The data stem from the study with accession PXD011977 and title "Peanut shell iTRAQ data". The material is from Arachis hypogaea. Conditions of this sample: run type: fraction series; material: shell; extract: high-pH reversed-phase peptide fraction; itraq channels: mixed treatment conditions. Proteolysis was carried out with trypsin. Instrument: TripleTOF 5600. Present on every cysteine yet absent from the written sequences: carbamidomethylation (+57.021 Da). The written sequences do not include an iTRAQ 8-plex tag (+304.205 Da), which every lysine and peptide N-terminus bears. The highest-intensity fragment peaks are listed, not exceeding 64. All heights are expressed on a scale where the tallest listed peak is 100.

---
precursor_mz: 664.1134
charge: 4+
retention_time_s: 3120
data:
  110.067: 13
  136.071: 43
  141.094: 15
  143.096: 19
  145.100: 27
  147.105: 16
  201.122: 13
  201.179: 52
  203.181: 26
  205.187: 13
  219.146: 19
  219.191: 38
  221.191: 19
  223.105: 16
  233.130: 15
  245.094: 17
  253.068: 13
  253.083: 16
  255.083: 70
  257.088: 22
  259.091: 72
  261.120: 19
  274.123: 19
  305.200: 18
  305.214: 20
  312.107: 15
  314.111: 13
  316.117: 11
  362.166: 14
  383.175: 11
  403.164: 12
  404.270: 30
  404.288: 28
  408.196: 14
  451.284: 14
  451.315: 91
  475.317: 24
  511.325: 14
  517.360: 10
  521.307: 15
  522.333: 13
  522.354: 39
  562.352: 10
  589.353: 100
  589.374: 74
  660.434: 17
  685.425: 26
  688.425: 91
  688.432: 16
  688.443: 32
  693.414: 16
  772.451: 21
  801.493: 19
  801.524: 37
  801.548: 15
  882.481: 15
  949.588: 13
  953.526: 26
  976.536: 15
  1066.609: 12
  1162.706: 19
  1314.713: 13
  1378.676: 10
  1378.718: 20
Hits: {"VANVIFVDLPM[Oxidation]GTGFSYAK": "firm, 99%"}
PTMs: oxidation on M11 | Formula: C109[13C]14H193N27[15N]2O33S | Theoretical neutral mass: 2652.4447 Da | Mass error: -7.6 ppm | Intensity explained: 29% | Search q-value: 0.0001
What each peak is: 451.315 = y1, 522.354 = y2, 685.425 = y3, 772.451 = y4, 976.536 = y6, 1378.718 = y10, 404.288 = b1, 475.317 = b2, 589.353 = b3, 688.432 = b4, 801.524 = b5, 660.434 = a4, 403.164 = PM[Oxidation]GT internal, 305.214 = intact tag